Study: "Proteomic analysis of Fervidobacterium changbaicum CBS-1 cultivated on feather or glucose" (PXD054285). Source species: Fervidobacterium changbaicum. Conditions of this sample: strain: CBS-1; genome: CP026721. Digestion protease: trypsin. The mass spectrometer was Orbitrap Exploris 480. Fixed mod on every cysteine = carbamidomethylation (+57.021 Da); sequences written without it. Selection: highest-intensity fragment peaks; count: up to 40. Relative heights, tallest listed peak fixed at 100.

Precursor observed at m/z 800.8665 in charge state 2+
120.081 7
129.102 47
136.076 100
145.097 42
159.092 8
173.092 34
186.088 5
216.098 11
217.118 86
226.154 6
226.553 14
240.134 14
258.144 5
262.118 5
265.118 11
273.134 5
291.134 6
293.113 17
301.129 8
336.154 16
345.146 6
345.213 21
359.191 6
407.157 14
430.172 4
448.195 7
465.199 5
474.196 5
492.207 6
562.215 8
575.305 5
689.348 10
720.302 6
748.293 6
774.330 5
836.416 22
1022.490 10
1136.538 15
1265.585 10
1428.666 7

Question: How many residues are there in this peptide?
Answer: 13 residues.

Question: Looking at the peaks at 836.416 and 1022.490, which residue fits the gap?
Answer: The match is tryptophan (W): gap 186.074, residue mass 186.079.

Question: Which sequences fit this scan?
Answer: TAYENWFNTEKPT
Conf.: 0.99

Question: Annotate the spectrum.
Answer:
  217.12 y2
  345.21 y3
  575.31 y5
  689.35 y6
  836.42 y7
  1022.49 y8
  1136.54 y9
  1265.59 y10
  173.09 b2
  336.15 b3
  465.20 b4
  562.22 b5-NH3
  748.29 b6-NH3
  145.10 a2
  216.10 int NT
  226.15 int KP
  240.13 int EK-H2O
  258.14 int EK
  262.12 int FN
  265.12 int YE-CO
  273.13 int NW-CO
  293.11 int YE
  301.13 int NW
  359.19 int TEK
  407.16 int YEN
  430.17 int ENW
  448.20 int NWF
  492.21 int FNTE
  120.08 immonium F
  136.08 immonium Y
  159.09 immonium W

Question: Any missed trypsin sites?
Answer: None were missed.

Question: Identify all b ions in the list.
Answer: b2, b3 and b4.